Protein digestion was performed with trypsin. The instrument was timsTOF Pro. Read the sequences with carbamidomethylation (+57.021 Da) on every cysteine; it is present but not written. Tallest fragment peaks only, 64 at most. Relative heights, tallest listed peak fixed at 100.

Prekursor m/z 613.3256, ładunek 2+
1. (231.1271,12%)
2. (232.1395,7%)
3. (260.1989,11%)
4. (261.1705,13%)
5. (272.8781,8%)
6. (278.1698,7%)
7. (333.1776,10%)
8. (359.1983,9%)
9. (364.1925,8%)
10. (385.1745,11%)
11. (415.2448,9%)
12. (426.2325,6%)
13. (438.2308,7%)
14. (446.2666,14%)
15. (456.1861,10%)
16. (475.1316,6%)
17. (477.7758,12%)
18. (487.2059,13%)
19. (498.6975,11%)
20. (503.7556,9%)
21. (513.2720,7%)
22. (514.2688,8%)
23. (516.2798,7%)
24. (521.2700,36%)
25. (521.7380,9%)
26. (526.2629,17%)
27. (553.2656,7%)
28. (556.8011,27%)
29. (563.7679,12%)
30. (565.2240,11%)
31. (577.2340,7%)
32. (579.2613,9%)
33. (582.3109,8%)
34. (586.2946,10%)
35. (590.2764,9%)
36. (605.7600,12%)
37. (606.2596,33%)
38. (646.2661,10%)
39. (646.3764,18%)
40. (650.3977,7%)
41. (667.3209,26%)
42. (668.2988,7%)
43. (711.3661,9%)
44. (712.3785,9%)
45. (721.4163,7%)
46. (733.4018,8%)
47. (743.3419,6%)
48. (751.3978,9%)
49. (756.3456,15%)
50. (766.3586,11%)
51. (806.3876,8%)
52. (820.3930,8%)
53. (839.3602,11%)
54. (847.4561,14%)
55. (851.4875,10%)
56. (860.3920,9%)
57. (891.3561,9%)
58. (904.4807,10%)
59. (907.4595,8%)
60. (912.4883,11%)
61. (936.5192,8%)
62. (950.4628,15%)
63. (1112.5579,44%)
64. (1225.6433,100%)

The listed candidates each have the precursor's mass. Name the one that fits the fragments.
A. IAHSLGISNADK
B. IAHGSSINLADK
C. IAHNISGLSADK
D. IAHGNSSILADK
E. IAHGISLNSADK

Select D (IAHGNSSILADK). Matched b and y ions per candidate: 4 for A, 7 for B, 4 for C, 9 for D and 5 for E.

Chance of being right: 0.99
Fragment matches:
y3+	333.1776
y4+	446.2666
y6+	646.3764
y7+	733.4018
y8+	847.4561
y9+	904.4807
y10++	521.2700
y11+	1112.5579
b7+	667.3209